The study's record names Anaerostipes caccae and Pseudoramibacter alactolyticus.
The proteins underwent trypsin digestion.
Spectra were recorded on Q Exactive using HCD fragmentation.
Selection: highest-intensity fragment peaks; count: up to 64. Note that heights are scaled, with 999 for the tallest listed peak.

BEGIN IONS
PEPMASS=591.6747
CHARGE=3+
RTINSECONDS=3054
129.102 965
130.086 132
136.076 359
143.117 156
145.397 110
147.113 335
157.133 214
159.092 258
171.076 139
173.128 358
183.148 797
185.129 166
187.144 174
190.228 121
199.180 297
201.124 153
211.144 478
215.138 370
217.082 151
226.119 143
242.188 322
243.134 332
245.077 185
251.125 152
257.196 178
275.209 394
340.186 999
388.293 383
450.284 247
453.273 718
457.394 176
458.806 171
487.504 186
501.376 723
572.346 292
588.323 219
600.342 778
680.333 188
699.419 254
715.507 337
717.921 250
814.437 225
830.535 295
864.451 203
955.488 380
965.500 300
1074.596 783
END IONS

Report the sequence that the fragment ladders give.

Precursor at m/z 591.6747 and 3+, hence neutral mass 1772.002 Da.

Start at 19.018 (water plus a proton) and follow the y series from the C-terminus:
y1 147.113: +128.095 = K
y2 275.209: +128.096 = K
y3 388.293: +113.084 = L/I
y4 501.376: +113.083 = L/I
y6 715.507: +214.131 = maybe L/I + T; order not shown
y7 830.535: +115.028 = D
y9 1074.596: +244.061 = maybe D + E; order not shown
Delta mass, final y ion to intact peptide (MH+): 698.41 = a gap that this step does not resolve

b series | from N-terminus | start H+ (1.007):
b2 211.144: +210.137 = maybe L/I + P; order not shown
b3 340.186: +129.042 = E
b4 453.273: +113.087 = L/I
b5 600.342: +147.069 = F
b6 699.419: +99.077 = V
b7 814.437: +115.018 = D

Between the cleavages of b 814.437 and y 830.535, by the precursor mass: 129.04 = E

The steps fix [210.137 Da]ELFVDED[214.131 Da]LLKK, where a mass stands for residues that they leave open. L = Leu or Ile.

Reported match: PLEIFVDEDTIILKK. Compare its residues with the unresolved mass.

The gap of 210.137 is PL, calculated 210.137.
The gap of 214.131 is TI, calculated 214.132.
Peptide mass: 1771.997 Da (calculated).

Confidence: 0.98
Peaks accounted for: b(3) at 340.19, y(1)-H2O at 129.10, a(2) at 183.15, y(9) at 1074.60, b(5) at 600.34, y(4) at 501.38, b(4) at 453.27, b(2) at 211.14, y(2) at 275.21, y(3) at 388.29, int(TI) at 215.14, y(6) at 715.51, y(1) at 147.11, int(LE) at 243.13, int(LK) at 242.19, y(7) at 830.54, a(5) at 572.35, b(6) at 699.42, b(7) at 814.44, int(DE) at 245.08, y(2)-H2O at 257.20, int(TI-CO) at 187.14, int(DT) at 217.08, y(1)-NH3 at 130.09